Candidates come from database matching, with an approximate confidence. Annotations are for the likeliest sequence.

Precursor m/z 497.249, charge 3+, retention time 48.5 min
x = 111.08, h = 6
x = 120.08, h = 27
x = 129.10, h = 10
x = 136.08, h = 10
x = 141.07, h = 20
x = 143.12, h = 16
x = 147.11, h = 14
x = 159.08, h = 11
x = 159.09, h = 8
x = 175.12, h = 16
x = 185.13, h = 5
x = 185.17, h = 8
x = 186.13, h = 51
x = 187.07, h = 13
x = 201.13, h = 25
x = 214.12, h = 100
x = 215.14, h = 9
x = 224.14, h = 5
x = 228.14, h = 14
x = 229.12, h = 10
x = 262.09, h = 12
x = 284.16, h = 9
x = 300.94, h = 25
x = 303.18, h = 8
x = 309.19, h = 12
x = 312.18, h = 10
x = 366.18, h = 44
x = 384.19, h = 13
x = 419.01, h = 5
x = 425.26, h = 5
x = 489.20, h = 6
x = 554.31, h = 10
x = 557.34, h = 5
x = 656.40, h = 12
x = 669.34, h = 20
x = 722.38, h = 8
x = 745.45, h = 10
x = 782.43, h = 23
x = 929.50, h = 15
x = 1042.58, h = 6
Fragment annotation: 120.08 -> imm. F, 159.08 -> a2+, 175.12 -> y1+, 187.07 -> b2+, 262.09 -> GGM[+15.9949] internal, 312.18 -> y2+, 425.26 -> y3+, 554.31 -> y4+, 669.34 -> y5+, 782.43 -> y6+, 929.50 -> y7+, 1042.58 -> y8+
Top hit: ADGGM[+15.9949]LFLDEIHR, confident, 99%
Mods: oxidation on M5
Molecular formula: C64H100N18O21S
Calculated monoisotopic mass: 1488.7031 Da
Cleavages seen: 9 of 12
From protein: DNA translocase FtsK (RAK27_14605, A0AAW9JSU8)
Neutral mass: 1488.725 Da
Order taken from the database: A1-D2, G3-M5

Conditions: Experimental condition: material: bacterial cells; medium: meat simulation medium; time: exponential growth phase. Peptides were generated by digestion with trypsin. Instrument: Q Exactive HF-X, HCD.